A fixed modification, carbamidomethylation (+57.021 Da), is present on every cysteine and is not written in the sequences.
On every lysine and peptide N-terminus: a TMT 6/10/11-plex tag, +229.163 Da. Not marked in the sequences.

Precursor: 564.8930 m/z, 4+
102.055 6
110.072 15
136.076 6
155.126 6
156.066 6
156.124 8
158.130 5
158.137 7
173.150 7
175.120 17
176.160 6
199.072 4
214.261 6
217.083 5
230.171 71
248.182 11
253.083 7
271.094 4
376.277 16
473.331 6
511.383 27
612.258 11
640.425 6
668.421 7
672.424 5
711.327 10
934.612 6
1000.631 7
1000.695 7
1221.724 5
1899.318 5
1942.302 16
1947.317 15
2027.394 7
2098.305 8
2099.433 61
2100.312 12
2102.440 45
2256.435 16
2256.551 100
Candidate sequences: {"QALKKPIKGK": "probable, 90%"}
Formula: C91[13C]20H195N20[15N]5O22
Calculated monoisotopic mass: 2255.5431 Da
Matched intensity: 33%
Bonds covered: 3 of 9
From protein: N-lysine methyltransferase KMT5A (KMT5A, Q9NQR1)
Residues: 196-205
Neutral mass: 2255.543 Da
Residues whose order the peaks leave open: A2-K5, P6-G9
Explained peaks:
- 230.171: whole tag
- 376.277: y1+
- 1000.695: y5+
- 1899.318: y9+
- 2256.551: prec+

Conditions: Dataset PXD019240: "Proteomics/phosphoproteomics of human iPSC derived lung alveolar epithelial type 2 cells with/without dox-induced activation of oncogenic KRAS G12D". Sample origin: Homo sapiens. Sample details: strain: iPSC line with NKX2-1 GFP and SFTPC tdTomato reporters; material: iPSC-derived alveolar epithelial type 2 cells; genotype: doxycycline-inducible KRAS G12D in AAVS1; extract: whole proteome; tmt mix: doxycycline vs vehicle. The peptides come from proteins digested with trypsin. Recorded on Q Exactive HF-X. Peaks come from MaxQuant's processed lists, in which most multiply charged fragments are given as 1+.